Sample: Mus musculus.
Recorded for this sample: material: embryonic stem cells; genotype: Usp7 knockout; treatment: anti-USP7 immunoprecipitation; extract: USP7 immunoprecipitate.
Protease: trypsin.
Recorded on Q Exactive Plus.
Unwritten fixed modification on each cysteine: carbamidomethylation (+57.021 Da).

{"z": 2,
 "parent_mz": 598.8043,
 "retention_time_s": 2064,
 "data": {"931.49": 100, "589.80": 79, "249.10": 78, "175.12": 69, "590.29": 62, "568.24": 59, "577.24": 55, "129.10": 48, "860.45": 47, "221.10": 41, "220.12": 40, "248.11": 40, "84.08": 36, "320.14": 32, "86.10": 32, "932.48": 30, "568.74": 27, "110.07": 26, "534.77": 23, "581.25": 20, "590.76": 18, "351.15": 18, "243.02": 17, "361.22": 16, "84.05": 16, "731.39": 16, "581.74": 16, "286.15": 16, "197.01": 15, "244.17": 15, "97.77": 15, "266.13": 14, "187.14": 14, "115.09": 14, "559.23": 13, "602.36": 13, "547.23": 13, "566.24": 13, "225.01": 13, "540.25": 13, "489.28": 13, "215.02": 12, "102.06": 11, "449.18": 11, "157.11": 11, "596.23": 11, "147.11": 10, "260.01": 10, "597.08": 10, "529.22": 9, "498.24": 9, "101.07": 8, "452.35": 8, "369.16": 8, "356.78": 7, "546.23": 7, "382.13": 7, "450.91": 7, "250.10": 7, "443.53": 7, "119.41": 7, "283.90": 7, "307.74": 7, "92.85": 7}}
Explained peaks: 175.12 is y1, 361.22 is y3, 489.28 is y4, 602.36 is y5, 731.39 is y6, 860.45 is y7, 931.49 is y8, 534.77 is y9++, 266.13 is b2, 157.11 is y1-H2O, 248.11 is b2-H2O, 249.10 is b2-NH3, 320.14 is b3-NH3, 449.18 is b4-NH3, 577.24 is b5-H2O, 101.07 is a1, 589.80 is parent-H2O++, 590.29 is parent-NH3++, 84.05 is immonium E-H2O, 86.10 is immonium L/I, 102.06 is immonium E, 110.07 is immonium H
Proposed peptide: QHAEELQSVR
ID confidence: 99%
Mods: none; Molecular formula: C49H81N17O18; Explained intensity: 53%; Bond coverage: 8 of 9; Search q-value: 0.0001; Taxon: Mus musculus; Order not fixed by the main ion series: S8-V9